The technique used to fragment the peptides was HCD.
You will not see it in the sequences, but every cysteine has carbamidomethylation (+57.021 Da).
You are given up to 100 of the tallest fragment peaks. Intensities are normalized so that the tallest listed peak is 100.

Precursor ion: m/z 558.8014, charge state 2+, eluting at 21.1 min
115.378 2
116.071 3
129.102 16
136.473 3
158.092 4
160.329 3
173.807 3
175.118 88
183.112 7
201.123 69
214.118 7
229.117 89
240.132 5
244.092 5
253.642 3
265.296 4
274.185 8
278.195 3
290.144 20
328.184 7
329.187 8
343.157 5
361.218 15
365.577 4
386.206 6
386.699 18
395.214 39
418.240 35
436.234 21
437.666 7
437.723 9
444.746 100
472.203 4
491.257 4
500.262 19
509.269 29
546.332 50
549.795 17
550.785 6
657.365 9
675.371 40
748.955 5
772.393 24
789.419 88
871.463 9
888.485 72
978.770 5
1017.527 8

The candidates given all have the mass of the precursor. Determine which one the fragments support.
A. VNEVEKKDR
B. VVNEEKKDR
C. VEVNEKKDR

It is C, VEVNEKKDR. The b and y ion matches total 9 for A, 7 for B and 13 for C.

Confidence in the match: high, 99%
Ions assigned: y1-NH3 at 158.092; y1 at 175.118; a2 at 201.123; int(VN) at 214.118; b2 at 229.117; int(NE) at 244.092; y2 at 290.144; b3 at 328.184; y5-H2O²⁺ at 329.187; int(EVN) at 343.157; y6-H2O²⁺ at 386.206; y6-NH3²⁺ at 386.699; y6²⁺ at 395.214; y3 at 418.240; y7-NH3²⁺ at 436.234; y7²⁺ at 444.746; int(EVNE) at 472.203; y8-H2O²⁺ at 500.262; y8²⁺ at 509.269; y4 at 546.332; prec-H2O²⁺ at 549.795; y5-H2O at 657.365; y5 at 675.371; y6-NH3 at 772.393; y6 at 789.419; y7-NH3 at 871.463; y7 at 888.485; y8 at 1017.527